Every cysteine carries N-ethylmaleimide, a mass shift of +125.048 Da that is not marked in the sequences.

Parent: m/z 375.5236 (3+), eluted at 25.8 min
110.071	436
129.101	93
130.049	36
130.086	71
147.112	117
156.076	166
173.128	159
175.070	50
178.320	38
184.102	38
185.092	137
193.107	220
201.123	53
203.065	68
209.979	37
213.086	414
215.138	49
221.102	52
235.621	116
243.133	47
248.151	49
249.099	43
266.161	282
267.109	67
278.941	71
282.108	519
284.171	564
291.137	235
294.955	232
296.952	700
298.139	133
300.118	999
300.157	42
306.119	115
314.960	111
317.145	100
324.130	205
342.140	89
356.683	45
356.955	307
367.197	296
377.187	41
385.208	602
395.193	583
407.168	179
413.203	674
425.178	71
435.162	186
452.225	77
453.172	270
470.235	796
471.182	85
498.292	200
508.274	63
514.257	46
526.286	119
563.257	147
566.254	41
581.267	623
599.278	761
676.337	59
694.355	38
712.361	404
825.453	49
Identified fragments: 147.112 is y1, 284.171 is y2, 470.235 is y4, 235.621 is y4(2+), 599.278 is y5, 356.683 is y6(2+), 825.453 is y7, 514.257 is y9(2+), 213.086 is b2, 300.118 is b3, 413.203 is b4, 526.286 is b5, 129.101 is y1-H2O, 130.086 is y1-NH3, 266.161 is y2-H2O, 452.225 is y4-H2O, 581.267 is y5-H2O, 291.137 is y5-H2O(2+), 694.355 is y6-H2O, 282.108 is b3-H2O, 395.193 is b4-H2O, 508.274 is b5-H2O, 185.092 is a2, 385.208 is a4, 498.292 is a5, 173.128 is int(SI-CO), 175.070 is int(DS-CO), 201.123 is int(SI), 203.065 is int(DS), 215.138 is int(LE-CO), 243.133 is int(LE), 249.099 is int(EH-H2O), 267.109 is int(EH), 300.157 is int(LEG), 306.119 is int(GEH-H2O), 324.130 is int(GEH), 453.172 is int(EGEH), 110.071 is immonium H
Top candidate: PDSILEGEHK
Confidence: 0.99
Competing matches: n/a
Chemical formula: C48H77N13O18
Intensity explained: 72%
Bonds covered: 8 of 9
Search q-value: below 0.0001
Measured neutral mass: 1123.549 Da

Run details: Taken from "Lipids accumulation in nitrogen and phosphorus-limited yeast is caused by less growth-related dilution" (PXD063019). Species in the dataset: Yarrowia lipolytica and Rhodotorula toruloides. Recorded for this sample: strain: IFO0880; material: cells; method: label-free data-dependent acquisition, Orbitrap Fusion Lumos. The digestion used trypsin. The spectra were recorded with HCD fragmentation.